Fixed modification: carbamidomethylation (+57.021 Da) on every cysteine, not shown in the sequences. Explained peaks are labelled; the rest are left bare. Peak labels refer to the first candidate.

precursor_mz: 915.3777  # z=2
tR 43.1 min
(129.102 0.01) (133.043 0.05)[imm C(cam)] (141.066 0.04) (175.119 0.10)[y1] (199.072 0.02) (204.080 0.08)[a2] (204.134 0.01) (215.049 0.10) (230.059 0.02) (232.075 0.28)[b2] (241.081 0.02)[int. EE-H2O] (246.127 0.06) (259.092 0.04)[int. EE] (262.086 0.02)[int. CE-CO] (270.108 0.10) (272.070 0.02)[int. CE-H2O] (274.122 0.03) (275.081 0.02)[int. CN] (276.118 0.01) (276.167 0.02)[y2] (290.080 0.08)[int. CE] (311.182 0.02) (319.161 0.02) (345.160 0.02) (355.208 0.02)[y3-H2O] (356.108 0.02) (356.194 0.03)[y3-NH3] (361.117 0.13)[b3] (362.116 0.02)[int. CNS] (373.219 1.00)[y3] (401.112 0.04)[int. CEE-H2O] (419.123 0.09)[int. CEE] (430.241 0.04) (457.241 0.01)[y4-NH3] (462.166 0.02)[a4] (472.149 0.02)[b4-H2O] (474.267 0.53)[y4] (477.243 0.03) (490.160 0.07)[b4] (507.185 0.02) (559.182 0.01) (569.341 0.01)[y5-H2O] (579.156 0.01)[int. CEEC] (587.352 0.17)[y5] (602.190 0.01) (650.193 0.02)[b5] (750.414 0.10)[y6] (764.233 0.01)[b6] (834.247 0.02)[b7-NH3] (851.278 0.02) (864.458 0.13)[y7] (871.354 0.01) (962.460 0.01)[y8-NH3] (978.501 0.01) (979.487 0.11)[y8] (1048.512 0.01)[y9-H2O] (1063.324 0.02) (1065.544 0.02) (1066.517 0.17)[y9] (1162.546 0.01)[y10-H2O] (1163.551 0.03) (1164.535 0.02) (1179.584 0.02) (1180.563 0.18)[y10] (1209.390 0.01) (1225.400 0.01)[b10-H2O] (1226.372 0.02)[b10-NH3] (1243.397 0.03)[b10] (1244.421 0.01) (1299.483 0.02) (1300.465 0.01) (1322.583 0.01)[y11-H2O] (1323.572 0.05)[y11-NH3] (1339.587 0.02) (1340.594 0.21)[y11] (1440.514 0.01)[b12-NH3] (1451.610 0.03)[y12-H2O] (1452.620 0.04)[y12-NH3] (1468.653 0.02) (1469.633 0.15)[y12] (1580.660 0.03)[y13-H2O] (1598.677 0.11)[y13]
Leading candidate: ACEECNSN(deam)NYLTPTR
Assignment confidence: 99%
Other contenders: none close
Modifications: deamidation on N8
Calculated monoisotopic mass: 1828.7356 Da
Explained intensity: 84%
Protein: VSP with INR (GL50803_0014586, A0A644F893)
Position in protein: 359-373
Precursor neutral mass: 1828.741 Da

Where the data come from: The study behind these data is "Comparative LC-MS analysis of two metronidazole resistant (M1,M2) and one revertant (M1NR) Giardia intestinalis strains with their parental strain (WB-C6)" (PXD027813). Sample organism: Giardia lamblia ATCC 50803. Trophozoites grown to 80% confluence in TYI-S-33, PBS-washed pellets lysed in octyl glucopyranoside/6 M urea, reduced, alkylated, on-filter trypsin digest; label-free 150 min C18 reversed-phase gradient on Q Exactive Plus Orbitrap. The sample: material: trophozoite cells; medium: TYI-S-33; strain: WB-C6; genotype: parental, metronidazole sensitive. The protease here was trypsin. The spectra come from Q Exactive Plus, and fragmentation was by HCD.